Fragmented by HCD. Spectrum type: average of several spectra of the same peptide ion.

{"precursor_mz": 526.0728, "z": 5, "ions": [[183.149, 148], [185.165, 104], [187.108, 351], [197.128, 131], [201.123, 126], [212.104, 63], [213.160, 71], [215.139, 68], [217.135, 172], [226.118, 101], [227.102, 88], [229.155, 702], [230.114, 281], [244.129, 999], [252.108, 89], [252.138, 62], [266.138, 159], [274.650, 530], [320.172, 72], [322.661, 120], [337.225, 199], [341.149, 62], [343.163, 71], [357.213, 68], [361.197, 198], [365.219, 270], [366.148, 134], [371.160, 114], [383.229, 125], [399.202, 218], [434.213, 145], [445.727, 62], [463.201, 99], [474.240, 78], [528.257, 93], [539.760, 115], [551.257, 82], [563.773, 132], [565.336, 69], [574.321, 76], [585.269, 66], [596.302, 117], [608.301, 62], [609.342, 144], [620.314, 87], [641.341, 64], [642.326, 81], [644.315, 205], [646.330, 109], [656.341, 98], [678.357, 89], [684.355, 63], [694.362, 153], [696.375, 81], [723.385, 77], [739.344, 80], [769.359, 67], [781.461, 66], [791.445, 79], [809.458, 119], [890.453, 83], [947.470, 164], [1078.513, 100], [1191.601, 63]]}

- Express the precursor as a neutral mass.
  Neutral mass: 2625.328 Da; formula: (m/z − 1.00728) × 5.

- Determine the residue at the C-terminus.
  Lysine, K.

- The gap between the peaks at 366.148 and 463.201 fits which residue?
  The distance between the peaks is 97.053, which fits the residue mass of proline (P), 97.053.

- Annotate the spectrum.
  y5 (656.341), y7 +PH (890.453), y7^2 (445.727), y8 +G (947.470), y8^2 (474.240), y9 +M (1078.513), y9^2 (539.760), y10 +L (1191.601), y10^2 (596.302), y12^2 +PV (694.362), y18^3 (641.341), y19^3 +E (684.355), b3 +GGH (252.108), b4 +N (366.148), b5 +P (463.201), b11^2 (528.257), b12^2 +A (563.773), b13^2 +I (620.314), int. EAAA (343.163), int. LMGP (399.202)

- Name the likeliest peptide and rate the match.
  1. GGHNPLEAAAHAIPVLMGPHTFNFK (confidence 0.99)

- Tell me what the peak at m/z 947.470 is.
  That's y8 at m/z 947.470, in other words the last 8 residues (GPHTFNFK), charge 1+.